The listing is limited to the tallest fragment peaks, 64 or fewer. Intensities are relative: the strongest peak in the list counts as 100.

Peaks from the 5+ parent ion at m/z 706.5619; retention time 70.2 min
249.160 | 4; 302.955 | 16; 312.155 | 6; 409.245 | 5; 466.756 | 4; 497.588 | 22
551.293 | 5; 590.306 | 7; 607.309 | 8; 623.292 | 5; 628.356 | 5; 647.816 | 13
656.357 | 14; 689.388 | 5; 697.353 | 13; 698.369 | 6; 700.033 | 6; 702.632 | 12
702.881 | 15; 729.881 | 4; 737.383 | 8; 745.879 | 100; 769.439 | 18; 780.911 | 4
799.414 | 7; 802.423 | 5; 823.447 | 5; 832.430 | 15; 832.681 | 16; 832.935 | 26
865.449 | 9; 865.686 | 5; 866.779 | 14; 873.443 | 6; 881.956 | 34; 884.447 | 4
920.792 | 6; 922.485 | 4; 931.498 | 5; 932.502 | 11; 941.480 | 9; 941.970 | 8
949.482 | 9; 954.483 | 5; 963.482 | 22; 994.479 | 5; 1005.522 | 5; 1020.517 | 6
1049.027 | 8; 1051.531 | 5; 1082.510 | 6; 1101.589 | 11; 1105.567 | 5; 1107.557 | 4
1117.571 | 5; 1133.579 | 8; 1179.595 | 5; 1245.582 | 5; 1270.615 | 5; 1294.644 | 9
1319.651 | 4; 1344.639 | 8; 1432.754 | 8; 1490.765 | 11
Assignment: AMSRPILYSNWLSKDYIPVDQEELRDYVK
How sure: confident
Modifications: none | Formula: C160H246N40O48S | Precursor error: -0.8 ppm | Matched intensity: 60% | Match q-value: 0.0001 | From protein: Cytoplasmic dynein 1 heavy chain 1 (DYNC1H1, Q14204) | Location: 2866-2894 | Observed mass: 3527.773 Da | Order taken from the database: A1-I6, S9-N10, E23-D26, Y27-K29
Fragment matches:
mz,ion
312.155,internal PVD
409.245,y3
466.756,b8++
497.588,y12+++
590.306,y9++
647.816,y10++
656.357,b6
697.353,y11++
737.383,y18+++
745.879,y12++
769.439,b7
799.414,y19+++
802.423,y13++
873.443,b15-NH3++
881.956,b15++
920.792,y22+++
922.485,y7
932.502,b8
941.480,y15++
954.483,b16-H2O++
963.482,b16++
1005.522,y16++
1049.027,y17++
1051.531,y8
1105.567,y18++
1133.579,b10
1179.595,y9
1294.644,y10
1319.651,b11
1432.754,b12
1490.765,y12

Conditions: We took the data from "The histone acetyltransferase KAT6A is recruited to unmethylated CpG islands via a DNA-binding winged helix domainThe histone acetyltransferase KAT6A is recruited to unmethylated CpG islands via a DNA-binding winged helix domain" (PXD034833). The sample originates from Homo sapiens. Sample details: strain: HEK293; material: cells; extract: FLAG immunoprecipitation. Protein cleavage by trypsin. Instrument: Q Exactive HF, HCD.